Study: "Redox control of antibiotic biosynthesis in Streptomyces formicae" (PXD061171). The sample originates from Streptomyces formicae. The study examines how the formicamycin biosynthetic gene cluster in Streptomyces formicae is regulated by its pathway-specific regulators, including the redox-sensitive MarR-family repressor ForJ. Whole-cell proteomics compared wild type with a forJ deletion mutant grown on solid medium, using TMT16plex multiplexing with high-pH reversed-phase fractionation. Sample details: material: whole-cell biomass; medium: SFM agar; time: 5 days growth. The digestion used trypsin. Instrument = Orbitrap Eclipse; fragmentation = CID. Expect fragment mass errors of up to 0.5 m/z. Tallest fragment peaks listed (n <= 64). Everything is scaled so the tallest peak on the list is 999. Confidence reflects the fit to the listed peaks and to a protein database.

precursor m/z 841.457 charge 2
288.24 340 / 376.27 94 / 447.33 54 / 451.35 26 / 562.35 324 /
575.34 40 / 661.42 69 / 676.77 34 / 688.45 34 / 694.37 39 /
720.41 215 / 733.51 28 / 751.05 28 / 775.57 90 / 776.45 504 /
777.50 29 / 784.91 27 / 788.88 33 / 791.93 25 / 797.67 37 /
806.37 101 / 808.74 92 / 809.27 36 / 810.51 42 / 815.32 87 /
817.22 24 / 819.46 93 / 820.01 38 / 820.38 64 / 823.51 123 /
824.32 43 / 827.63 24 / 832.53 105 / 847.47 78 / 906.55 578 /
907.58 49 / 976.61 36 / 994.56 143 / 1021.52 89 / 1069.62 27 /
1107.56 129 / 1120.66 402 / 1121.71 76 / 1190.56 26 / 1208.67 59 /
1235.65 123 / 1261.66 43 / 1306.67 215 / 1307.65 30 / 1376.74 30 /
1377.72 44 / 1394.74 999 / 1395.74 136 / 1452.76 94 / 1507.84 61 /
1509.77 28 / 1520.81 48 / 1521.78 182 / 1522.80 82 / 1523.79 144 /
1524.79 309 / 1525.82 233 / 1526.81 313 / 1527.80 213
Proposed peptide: [+304.2071]-AADVDAFLTADLR (0.99)
Theoretical neutral mass: 1680.9007 Da; Intensity explained: 63%; Bond coverage: 11 of 12; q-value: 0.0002; Order taken from the database: A10-D11
Fragment assignments:
288.24 340 (y2) / 376.27 94 (b1) / 447.33 54 (b2) / 451.35 26 (none) / 562.35 324 (b3) /
575.34 40 (y5) / 661.42 69 (b4) / 676.77 34 (none) / 688.45 34 (y6) / 694.37 39 (none) /
720.41 215 (none) / 733.51 28 (none) / 751.05 28 (none) / 775.57 90 (none) / 776.45 504 (b5) /
777.50 29 (b5 iso1) / 784.91 27 (none) / 788.88 33 (none) / 791.93 25 (none) / 797.67 37 (none) /
806.37 101 (none) / 808.74 92 (none) / 809.27 36 (none) / 810.51 42 (none) / 815.32 87 (none) /
817.22 24 (none) / 819.46 93 (a6) / 820.01 38 (none) / 820.38 64 (none) / 823.51 123 (none) /
824.32 43 (none) / 827.63 24 (none) / 832.53 105 (p-H2O++) / 847.47 78 (b6) / 906.55 578 (y8) /
907.58 49 (y8 iso1) / 976.61 36 (b7-H2O) / 994.56 143 (b7) / 1021.52 89 (y9) / 1069.62 27 (none) /
1107.56 129 (b8) / 1120.66 402 (y10) / 1121.71 76 (y10 iso1) / 1190.56 26 (none) / 1208.67 59 (b9) /
1235.65 123 (y11) / 1261.66 43 (b10-H2O) / 1306.67 215 (y12) / 1307.65 30 (y12 iso1) / 1376.74 30 (b11-H2O) /
1377.72 44 (b11-NH3) / 1394.74 999 (b11) / 1395.74 136 (b11 iso1) / 1452.76 94 (none) / 1507.84 61 (b12) /
1509.77 28 (none) / 1520.81 48 (none) / 1521.78 182 (none) / 1522.80 82 (none) / 1523.79 144 (none) /
1524.79 309 (none) / 1525.82 233 (none) / 1526.81 313 (none) / 1527.80 213 (none)